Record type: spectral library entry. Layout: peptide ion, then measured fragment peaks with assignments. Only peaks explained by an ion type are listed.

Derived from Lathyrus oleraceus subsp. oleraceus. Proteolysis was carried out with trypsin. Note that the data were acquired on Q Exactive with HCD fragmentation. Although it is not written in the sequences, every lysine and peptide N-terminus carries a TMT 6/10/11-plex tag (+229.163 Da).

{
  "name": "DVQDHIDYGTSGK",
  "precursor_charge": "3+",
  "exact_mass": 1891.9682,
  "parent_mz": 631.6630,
  "x": [110.072,136.076,225.098,230.170,251.150,253.093,345.197,366.177,376.275,412.709,416.272,433.297,444.265,520.329,526.765,544.330,572.323,621.378,670.322,678.399,687.351,824.409,841.461,956.491],
  "rel": [97,12,9,55,3,4,14,3,19,33,7,15,18,16,16,6,22,6,3,16,100,5,8,10],
  "assignment": ["imm(H)","imm(Y)","internal DH-CO","cleaved tag","internal HI","internal DH","b1","internal DHI","y1","b5++","a2","y2","b2","y3","b7++","a3","b3","y4","b4-NH3","y5","b4","b5","y6","y7"]
}
Estimated probability: 0.99

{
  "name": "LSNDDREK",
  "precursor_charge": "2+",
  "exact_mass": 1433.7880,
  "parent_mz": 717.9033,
  "x": [230.170,315.259,343.254,376.275,388.727,430.286,505.317,544.326,644.391,659.356,661.419,708.894,709.386,759.422,774.381,776.445,1075.518,1092.549],
  "rel": [100,16,10,17,8,6,6,4,6,26,18,9,16,8,16,26,4,5],
  "assignment": ["cleaved tag","a1","b1","y1","y4++","b2","y2","b3","y3-NH3","b4","y3","p-H2O++","p-NH3++","y4-NH3","b5","y4","y7-NH3","y7"]
}
Estimated probability: 0.99

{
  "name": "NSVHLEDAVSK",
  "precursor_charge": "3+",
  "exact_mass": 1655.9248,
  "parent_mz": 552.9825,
  "x": [110.072,187.071,215.139,223.155,227.066,230.170,243.134,245.077,251.150,316.113,316.218,334.190,344.213,358.161,376.275,390.731,403.250,413.234,431.245,445.297,455.254,463.307,495.220,502.318,512.303,512.767,530.313,548.284,562.376,633.413,639.377,667.372,748.440,859.470,877.480,990.568],
  "rel": [100,1,3,5,1,30,4,2,5,1,2,40,10,6,15,5,11,4,53,1,4,42,2,25,8,15,89,2,12,12,7,16,8,2,6,2],
  "assignment": ["imm(H)","internal DA","internal LE-CO","y2-H2O++","internal ED-H2O","cleaved tag","internal LE","internal ED","internal HL","internal EDA","a1","b4++","b1","internal LED","y1","b5++","a2","b2-H2O","b2","y2-H2O","b6++","y2","internal HLED","a3","b3-H2O","b7++","b3","b8++","y3","y4","a4","b4","y5","y6-H2O","y6","y7"]
}
Estimated probability: 0.99

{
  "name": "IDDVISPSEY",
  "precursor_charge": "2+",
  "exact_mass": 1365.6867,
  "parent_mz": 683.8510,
  "x": [136.076,157.097,167.081,182.081,183.113,185.092,189.087,199.071,201.123,217.082,230.170,254.113,272.124,293.113,296.124,314.134,315.259,343.254,398.155,401.165,458.281,495.208,555.297,573.308,644.381,672.376,757.465,785.460,844.498,854.481,872.492],
  "rel": [11,13,16,13,1,15,5,2,1,9,19,9,2,13,10,5,5,7,1,1,14,3,1,100,5,41,4,15,3,7,5],
  "assignment": ["imm(Y)","internal SP-CO","internal SP-H2O","y1","internal IS-H2O","internal SP","internal SE-CO","internal SE-H2O","internal IS","internal SE","cleaved tag","internal SPS-H2O","internal SPS","y2-H2O","internal PSE-H2O","internal PSE","a1","b1","y3","internal SPSE","b2","y4","b3-H2O","b3","a4","b4","a5","b5","a6","b6-H2O","b6"]
}
Estimated probability: 0.99